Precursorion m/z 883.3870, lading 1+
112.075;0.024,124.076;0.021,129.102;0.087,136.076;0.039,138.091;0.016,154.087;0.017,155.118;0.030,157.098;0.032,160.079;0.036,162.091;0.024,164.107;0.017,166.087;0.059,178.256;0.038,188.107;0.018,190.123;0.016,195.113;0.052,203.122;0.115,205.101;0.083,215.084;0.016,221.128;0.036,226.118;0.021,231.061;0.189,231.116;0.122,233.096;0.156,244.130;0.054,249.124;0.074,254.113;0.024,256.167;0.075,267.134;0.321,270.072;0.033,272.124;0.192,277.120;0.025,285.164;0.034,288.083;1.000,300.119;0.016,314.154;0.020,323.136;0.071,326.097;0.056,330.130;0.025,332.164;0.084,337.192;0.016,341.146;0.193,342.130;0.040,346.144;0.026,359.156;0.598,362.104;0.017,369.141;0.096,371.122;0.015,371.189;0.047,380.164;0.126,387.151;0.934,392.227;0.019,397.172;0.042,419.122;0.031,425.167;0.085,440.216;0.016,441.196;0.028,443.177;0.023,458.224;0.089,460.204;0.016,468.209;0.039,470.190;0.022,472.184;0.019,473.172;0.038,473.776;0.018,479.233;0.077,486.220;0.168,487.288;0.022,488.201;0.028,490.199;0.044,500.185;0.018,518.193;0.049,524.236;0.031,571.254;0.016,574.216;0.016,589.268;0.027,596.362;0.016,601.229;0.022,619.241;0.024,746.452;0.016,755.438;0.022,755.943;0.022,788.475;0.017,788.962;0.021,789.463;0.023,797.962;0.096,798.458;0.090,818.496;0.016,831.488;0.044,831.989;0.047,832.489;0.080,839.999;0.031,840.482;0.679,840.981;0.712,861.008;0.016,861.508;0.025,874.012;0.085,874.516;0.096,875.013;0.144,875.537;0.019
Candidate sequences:
1. DDGVVMTF (secure)
Formula: C38H58N8O14S | Monoisotopic mass: 882.3793 Da | Backbone bonds with an ion: 6 of 7 | Protein's organism: Homo sapiens | Neutral mass: 882.380 Da | Order not fixed by the main ion series: none
Annotation: y1 = 166.09; y2 = 267.13; b2 = 231.06; b3 = 288.08; b4 = 387.15; b5 = 486.22; y2-H2O = 249.12; y3-H2O = 380.16; y4-H2O = 479.23; b4-H2O = 369.14; b5-H2O = 468.21; a4 = 359.16; a5 = 458.22; internal GVV = 256.17; internal DGV = 272.12; internal VMT-H2O = 314.15; internal VMT = 332.16

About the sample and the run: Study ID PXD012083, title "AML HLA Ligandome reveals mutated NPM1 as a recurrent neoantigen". Sample species: Homo sapiens. Experimental condition: clinical group: acute myeloid leukemia; extract: HLA-bound peptides (immunoprecipitation). Measurement was carried out with no protease digestion. Spectra were acquired by HCD fragmentation.